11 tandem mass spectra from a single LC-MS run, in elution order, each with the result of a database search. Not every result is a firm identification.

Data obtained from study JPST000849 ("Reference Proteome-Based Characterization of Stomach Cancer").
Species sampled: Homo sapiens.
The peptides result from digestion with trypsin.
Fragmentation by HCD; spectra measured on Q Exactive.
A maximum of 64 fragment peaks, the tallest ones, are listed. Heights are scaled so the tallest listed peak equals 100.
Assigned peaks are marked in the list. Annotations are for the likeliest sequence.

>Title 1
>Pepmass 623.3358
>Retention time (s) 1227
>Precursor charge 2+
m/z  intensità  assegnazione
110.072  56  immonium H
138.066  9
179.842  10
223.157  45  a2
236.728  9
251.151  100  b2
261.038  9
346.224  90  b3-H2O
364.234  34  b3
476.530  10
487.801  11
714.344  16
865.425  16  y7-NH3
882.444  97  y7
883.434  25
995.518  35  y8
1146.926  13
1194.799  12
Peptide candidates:
1) HILQQQETSR(+6) 0.50

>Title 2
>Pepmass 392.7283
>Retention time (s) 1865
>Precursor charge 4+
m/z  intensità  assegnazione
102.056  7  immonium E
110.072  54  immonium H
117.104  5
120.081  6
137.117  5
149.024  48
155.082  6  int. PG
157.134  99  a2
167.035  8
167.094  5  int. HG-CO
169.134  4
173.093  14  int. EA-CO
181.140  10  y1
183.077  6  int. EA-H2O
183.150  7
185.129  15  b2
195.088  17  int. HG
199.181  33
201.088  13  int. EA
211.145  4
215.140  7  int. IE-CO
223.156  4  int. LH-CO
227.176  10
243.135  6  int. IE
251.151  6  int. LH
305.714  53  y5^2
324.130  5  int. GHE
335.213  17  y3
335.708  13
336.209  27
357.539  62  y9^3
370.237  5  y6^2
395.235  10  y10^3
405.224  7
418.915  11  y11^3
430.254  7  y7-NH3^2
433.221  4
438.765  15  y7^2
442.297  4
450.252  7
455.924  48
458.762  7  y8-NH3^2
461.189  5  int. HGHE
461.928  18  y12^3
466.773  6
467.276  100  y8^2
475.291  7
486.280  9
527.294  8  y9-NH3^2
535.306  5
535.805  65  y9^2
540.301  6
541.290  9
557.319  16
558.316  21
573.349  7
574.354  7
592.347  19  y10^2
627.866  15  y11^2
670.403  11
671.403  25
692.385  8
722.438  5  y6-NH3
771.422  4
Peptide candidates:
1) AIEALHGHELR(+6)PGR(+6) 0.99

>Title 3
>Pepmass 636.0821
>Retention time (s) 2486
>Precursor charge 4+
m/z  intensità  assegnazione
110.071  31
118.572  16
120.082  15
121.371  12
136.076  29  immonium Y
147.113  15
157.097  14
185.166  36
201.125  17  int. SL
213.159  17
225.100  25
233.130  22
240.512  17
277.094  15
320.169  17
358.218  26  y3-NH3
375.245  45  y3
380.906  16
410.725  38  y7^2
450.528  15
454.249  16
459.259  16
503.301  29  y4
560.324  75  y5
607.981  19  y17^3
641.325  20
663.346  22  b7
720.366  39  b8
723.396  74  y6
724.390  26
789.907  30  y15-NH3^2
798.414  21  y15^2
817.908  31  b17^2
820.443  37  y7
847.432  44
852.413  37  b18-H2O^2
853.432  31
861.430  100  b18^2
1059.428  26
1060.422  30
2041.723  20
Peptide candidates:
1) R(+6)PSGTGTGPEDGR(+6)PSLGSPYGQPPR(+6) 0.90

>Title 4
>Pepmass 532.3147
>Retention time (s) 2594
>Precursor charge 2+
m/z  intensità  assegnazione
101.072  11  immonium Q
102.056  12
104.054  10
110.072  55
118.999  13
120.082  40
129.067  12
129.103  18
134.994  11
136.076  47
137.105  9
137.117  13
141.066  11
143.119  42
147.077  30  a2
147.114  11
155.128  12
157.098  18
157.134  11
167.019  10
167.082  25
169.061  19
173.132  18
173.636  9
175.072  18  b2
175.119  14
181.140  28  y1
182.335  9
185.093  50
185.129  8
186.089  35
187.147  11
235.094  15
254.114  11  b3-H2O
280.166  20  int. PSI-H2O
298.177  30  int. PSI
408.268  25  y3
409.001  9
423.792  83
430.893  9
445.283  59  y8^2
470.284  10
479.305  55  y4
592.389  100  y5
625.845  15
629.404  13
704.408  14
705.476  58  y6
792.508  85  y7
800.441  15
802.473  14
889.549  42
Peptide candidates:
1) SSPSILAVQR(+6) 0.99

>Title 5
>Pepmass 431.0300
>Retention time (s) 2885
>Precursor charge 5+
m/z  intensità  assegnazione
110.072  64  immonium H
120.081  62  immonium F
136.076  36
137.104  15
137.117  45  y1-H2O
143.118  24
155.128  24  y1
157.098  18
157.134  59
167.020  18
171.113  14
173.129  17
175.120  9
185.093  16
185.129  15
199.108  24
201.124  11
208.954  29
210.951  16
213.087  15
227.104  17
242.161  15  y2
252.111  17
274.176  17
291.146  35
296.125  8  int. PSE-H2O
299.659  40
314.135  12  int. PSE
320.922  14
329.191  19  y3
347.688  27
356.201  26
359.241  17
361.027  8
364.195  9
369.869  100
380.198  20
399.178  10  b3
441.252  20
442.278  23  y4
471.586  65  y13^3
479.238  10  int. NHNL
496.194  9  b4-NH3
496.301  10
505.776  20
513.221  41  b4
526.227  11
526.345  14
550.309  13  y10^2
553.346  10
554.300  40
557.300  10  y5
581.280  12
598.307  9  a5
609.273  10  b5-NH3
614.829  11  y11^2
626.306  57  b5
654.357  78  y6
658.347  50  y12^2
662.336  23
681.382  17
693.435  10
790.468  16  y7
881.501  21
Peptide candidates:
1) FNHNLLPSETAHK(+8)PDLSSK(+8) 0.99

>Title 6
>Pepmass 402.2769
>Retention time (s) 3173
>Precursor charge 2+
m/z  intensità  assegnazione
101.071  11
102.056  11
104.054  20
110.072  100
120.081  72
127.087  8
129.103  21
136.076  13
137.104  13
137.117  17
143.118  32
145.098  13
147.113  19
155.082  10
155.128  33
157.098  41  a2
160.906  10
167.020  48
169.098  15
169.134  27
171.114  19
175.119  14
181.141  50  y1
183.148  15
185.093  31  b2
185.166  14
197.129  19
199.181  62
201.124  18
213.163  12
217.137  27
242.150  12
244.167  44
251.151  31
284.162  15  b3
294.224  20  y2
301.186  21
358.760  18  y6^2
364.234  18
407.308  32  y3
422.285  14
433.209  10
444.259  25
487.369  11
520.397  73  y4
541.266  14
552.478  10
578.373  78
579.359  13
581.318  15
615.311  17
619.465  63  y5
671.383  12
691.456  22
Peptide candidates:
1) SPVILLR(+6) 0.99

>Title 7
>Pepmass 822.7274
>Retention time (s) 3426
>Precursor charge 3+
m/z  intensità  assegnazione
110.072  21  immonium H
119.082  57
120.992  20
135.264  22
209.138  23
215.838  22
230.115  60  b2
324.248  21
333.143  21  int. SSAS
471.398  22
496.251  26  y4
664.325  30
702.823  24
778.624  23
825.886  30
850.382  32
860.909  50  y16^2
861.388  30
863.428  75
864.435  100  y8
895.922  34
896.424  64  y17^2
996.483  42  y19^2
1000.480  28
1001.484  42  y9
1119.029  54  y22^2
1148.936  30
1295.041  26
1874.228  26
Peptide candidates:
1) TQSSASLAASYAAQQHPQ(deam)AAASYR 0.80

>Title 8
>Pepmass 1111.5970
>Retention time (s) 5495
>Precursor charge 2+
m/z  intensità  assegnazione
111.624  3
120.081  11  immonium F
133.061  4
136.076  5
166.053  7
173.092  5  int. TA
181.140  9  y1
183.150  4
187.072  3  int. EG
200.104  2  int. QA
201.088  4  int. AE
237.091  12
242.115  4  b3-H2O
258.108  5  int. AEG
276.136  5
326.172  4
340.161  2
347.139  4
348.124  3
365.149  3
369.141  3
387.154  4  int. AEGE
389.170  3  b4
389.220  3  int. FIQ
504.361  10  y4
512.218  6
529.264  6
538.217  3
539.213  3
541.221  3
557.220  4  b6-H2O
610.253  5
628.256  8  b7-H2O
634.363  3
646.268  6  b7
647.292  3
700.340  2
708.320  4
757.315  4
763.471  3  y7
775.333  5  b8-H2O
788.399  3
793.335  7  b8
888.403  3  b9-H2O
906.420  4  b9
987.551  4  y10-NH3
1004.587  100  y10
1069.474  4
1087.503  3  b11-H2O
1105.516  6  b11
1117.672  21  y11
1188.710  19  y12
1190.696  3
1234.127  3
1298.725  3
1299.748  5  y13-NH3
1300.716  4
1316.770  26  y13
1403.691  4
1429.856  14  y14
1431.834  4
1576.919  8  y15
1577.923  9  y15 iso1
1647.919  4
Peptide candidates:
1) STAEGEAFIQALPGSGTTPLLR(+6) 0.90

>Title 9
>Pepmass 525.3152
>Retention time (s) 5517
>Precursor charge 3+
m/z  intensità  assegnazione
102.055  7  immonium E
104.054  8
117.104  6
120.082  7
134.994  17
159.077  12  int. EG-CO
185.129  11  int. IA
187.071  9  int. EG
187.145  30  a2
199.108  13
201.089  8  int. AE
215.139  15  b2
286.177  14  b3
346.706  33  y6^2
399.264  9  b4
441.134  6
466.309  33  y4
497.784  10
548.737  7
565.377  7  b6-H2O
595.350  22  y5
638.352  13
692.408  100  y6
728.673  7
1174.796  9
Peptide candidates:
1) TIAIIAEGIPEALTR(+6) 0.90

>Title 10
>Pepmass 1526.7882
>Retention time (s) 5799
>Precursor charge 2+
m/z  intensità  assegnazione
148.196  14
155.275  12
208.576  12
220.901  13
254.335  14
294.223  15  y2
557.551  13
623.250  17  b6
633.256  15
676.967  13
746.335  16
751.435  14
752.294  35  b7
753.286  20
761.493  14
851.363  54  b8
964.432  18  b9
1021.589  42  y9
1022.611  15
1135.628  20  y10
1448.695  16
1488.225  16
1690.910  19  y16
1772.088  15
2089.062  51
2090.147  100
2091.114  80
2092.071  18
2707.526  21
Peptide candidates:
1) AFADAM(ox)EVIPSTLAENAGLNPISTVTELR(+6) 0.90

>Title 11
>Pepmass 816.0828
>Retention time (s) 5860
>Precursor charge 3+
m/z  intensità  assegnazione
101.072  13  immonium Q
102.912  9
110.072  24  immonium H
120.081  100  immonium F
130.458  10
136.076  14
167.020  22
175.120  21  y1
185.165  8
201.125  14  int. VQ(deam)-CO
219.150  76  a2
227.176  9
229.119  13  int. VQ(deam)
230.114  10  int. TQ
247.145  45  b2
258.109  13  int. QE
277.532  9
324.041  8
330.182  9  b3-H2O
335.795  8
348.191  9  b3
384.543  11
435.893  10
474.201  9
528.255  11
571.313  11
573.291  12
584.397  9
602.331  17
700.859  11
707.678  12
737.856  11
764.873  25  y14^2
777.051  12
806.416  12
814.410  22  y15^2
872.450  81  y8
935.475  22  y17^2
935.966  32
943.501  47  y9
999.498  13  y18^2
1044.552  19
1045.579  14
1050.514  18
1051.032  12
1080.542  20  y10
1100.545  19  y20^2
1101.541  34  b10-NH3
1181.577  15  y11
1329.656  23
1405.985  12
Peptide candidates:
1) VFTTQELVQ(deam)AFTHAPATLEADR 0.85